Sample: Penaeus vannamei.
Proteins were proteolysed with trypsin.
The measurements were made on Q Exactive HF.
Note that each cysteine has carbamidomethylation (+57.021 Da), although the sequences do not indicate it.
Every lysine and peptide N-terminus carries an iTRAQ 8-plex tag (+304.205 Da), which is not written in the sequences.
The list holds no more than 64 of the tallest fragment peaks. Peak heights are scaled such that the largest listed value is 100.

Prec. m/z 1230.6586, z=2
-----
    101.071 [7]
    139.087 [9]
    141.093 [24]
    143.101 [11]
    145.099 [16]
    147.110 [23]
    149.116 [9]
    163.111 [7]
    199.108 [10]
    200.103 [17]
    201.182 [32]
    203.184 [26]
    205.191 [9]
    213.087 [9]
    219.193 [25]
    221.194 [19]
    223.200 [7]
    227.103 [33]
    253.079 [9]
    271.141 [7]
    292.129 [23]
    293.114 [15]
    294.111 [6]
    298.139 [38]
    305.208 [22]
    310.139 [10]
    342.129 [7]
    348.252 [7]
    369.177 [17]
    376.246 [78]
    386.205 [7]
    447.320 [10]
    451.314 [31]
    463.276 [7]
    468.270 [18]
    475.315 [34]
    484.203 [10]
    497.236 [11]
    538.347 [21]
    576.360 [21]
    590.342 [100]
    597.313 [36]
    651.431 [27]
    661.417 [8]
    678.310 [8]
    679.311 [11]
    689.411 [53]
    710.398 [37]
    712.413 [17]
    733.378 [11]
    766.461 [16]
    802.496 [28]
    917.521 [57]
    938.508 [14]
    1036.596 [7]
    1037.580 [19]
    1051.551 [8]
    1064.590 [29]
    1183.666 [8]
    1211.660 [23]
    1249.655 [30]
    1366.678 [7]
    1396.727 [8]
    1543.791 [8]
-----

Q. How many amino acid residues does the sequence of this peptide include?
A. The peptide is 17 residues long.

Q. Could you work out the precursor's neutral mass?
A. Taking the proton mass 1.00728 off the m/z and then multiplying by 2 gives 2459.303 Da.

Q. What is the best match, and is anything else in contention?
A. AVDVIDFFPDVGDDLSK
Conf.: very high, 99%

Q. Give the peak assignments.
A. {"451.314": "y1+", "538.347": "y2+", "651.431": "y3+", "766.461": "y4+", "938.508": "y6+", "1037.580": "y7+", "1249.655": "y9+", "1396.727": "y10+", "1543.791": "y11+", "376.246": "b1+", "475.315": "b2+", "590.342": "b3+", "689.411": "b4+", "802.496": "b5+", "917.521": "b6+", "1064.590": "b7+", "1211.660": "b8+", "348.252": "a1+", "447.320": "a2+", "661.417": "a4+", "1036.596": "a7+", "1183.666": "a8+", "213.087": "internal PD", "369.177": "internal PDVG", "484.203": "internal PDVGD"}